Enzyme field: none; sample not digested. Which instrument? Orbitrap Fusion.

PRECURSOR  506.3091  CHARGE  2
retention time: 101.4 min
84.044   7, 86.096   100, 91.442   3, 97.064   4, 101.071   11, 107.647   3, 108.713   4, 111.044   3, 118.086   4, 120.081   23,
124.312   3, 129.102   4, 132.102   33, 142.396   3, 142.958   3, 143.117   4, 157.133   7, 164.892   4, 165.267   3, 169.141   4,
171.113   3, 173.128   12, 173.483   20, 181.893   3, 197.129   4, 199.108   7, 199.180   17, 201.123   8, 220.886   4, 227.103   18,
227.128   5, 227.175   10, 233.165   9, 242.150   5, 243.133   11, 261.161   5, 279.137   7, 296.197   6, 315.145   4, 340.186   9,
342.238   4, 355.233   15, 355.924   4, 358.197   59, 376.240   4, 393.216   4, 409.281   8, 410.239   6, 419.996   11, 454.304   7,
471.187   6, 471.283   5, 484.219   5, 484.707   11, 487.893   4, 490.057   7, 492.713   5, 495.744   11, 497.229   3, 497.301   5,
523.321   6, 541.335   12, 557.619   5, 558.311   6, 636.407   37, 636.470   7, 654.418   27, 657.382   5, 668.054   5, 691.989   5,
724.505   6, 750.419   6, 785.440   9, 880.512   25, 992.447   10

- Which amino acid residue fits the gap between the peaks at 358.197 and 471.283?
  A difference of 113.086 is observed; it matches leucine or isoleucine (L/I), residue mass 113.084.

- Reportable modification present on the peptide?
  No, none.

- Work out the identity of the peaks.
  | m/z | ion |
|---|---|
| 132.102 | y1+ |
| 358.197 | y3+ |
| 471.283 | y4+ |
| 558.311 | y5+ |
| 657.382 | y6+ |
| 785.440 | y7+ |
| 227.175 | b2+ |
| 355.233 | b3+ |
| 454.304 | b4+ |
| 541.335 | b5+ |
| 654.418 | b6+ |
| 880.512 | b8+ |
| 243.133 | y2-H2O+ |
| 340.186 | y3-H2O+ |
| 523.321 | b5-H2O+ |
| 636.407 | b6-H2O+ |
| 199.180 | a2+ |
| 497.301 | precursor-H2O++ |
| 173.128 | int(SL-CO) |
| 199.108 | int(PE-CO) |
| 201.123 | int(SL) |
| 227.103 | int(PE) |
| 242.150 | int(LQ) |
| 84.044 | Imm-E-H2O |
| 86.096 | Imm-L/I |
| 101.071 | Imm-Q |

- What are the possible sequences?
  LLQVSLPEI - very high

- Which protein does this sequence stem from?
  Lysine-specific demethylase 5B (KDM5B, Q9UGL1), residues 1355 to 1363.